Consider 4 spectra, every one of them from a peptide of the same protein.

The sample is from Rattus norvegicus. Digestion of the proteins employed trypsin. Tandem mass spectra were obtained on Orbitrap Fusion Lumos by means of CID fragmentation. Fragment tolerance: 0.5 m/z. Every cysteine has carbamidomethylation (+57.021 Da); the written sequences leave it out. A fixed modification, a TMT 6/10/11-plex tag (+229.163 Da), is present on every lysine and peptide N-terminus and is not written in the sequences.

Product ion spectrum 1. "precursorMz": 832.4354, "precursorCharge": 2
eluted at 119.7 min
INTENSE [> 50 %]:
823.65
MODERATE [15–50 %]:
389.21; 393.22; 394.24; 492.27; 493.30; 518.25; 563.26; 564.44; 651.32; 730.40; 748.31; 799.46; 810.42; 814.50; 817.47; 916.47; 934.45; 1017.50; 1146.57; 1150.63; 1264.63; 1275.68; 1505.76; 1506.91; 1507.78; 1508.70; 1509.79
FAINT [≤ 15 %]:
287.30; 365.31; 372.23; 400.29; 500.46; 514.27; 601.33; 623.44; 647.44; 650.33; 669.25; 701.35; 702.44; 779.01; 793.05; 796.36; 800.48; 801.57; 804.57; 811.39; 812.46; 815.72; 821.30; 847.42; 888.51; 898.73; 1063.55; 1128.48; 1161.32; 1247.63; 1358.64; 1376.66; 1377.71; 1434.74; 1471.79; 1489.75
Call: GLNSESVTEETLR, probability 0.99
Annotation: 287.30 [b1+], 372.23 [a2+ or y3-NH3+], 389.21 [y3+], 400.29 [b2+], 514.27 [b3+], 518.25 [y4+], 601.33 [b4+], 647.44 [y5+], 702.44 [a5+], 730.40 [b5+], 748.31 [y6+], 799.46 [b6-H2O+], 817.47 [b6+], 823.65 [p-H2O++], 847.42 [y7+], 888.51 [a7+], 916.47 [b7+], 934.45 [y8+], 1017.50 [b8+], 1063.55 [y9+], 1128.48 [b9-H2O+], 1146.57 [b9+], 1150.63 [y10+], 1247.63 [a10+ or y11-NH3+], 1264.63 [y11+], 1275.68 [b10+], 1358.64 [b11-H2O+], 1376.66 [b11+], 1471.79 [b12-H2O+], 1489.75 [b12+]

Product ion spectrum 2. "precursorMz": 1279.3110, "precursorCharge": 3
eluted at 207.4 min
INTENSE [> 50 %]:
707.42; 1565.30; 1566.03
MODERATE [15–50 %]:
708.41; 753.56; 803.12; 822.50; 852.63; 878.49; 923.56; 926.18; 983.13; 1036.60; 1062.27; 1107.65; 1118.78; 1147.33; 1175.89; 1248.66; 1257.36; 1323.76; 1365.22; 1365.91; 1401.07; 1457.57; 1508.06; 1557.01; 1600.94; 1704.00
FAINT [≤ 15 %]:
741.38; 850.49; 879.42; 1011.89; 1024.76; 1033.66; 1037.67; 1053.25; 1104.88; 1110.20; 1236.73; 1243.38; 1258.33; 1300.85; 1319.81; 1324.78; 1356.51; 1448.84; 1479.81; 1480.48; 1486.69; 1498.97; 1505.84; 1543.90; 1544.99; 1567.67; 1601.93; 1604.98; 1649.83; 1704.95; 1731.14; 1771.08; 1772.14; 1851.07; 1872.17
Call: GYSFGHPSSVAGEVVFNTGLGGYSEALTDPAYK, probability 0.99
Annotation: 707.42 [y4+], 708.41 [y4+ M+1], 741.38 [b5+], 753.56 [b13++], 803.12 [b14++], 822.50 [y5+], 850.49 [a6+], 852.63 [b15++], 878.49 [b6+], 879.42 [b6+ M+1], 923.56 [y6+], 926.18 [b16++], 983.13 [b17++], 1024.76 [b18-H2O++], 1033.66 [b18++], 1036.60 [y7+], 1037.67 [y7+ M+1], 1053.25 [b19-H2O++], 1062.27 [b19++], 1107.65 [y8+], 1118.78 [b20++], 1147.33 [b21++], 1175.89 [b22++], 1236.73 [y9+], 1248.66 [b10+], 1257.36 [b23++], 1300.85 [b24++], 1319.81 [b11+], 1323.76 [y10+], 1324.78 [y10+ M+1], 1365.22 [b25++], 1401.07 [b26++], 1457.57 [b27++], 1479.81 [y27++], 1486.69 [y11+], 1498.97 [b28-H2O++], 1505.84 [b13+], 1508.06 [b28++], 1543.90 [y12+], 1544.99 [y12+ M+1], 1565.30 [b29++], 1567.67 [y29-H2O++], 1600.94 [y13+], 1601.93 [y13+ M+1], 1604.98 [b30-H2O++ or b14+], 1704.00 [b15+], 1704.95 [b15+ M+1], 1731.14 [b32++], 1771.08 [y15+], 1772.14 [y15+ M+1], 1851.07 [b16+], 1872.17 [y16+]

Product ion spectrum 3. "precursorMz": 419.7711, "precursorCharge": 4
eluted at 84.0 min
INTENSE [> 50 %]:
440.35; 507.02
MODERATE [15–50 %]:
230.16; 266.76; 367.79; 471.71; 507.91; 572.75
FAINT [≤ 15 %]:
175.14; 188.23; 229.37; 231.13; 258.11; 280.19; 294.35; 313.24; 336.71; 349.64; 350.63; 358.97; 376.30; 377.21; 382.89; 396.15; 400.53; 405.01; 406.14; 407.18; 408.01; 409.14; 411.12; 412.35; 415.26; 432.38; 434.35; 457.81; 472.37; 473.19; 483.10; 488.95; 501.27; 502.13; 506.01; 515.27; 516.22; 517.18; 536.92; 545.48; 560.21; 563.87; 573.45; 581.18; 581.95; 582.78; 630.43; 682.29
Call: KILESDRK, probability 0.99
Annotation: 266.76 [y2++], 367.79 [y4++], 376.30 [y1+], 377.21 [y1+ M+1], 471.71 [b4++], 488.95 [y6++], 545.48 [y7++], 572.75 [b6++]

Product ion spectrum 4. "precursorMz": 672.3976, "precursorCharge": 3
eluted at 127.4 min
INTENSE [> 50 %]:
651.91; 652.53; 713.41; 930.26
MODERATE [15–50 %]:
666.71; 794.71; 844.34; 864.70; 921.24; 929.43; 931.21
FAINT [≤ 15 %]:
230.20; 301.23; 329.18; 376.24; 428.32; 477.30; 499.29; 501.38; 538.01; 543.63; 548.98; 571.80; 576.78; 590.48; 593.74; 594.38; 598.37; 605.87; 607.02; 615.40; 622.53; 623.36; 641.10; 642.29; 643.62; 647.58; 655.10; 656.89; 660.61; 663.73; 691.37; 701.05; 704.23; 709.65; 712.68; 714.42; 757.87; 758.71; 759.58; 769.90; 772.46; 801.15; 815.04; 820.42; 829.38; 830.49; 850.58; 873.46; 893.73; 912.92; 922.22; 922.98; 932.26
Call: VVAVDCGIKNNVIR, probability 0.99
Annotation: 301.23 [a1+], 329.18 [b1+], 428.32 [b2+], 499.29 [b3+], 501.38 [y4+], 571.80 [y8++], 598.37 [b4+], 615.40 [y5+], 651.91 [y9++], 666.71 [p-H2O+++], 701.05 [b9++], 713.41 [b5+], 714.42 [b5+ M+1], 757.87 [b10++], 794.71 [y12++], 815.04 [b11++], 844.34 [y13++], 864.70 [b12++], 873.46 [b6+], 921.24 [b13++]

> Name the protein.
Carbamoyl-phosphate synthase [ammonia], mitochondrial (Cps1, P07756).

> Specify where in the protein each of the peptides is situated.
GYSFGHPSSVAGEVVFNTGLGGYSEALTDPAYK (58-90), VVAVDCGIKNNVIR (220-233), KILESDRK (280-287), GLNSESVTEETLR (893-905).

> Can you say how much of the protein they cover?
5% (68 of 1500 residues).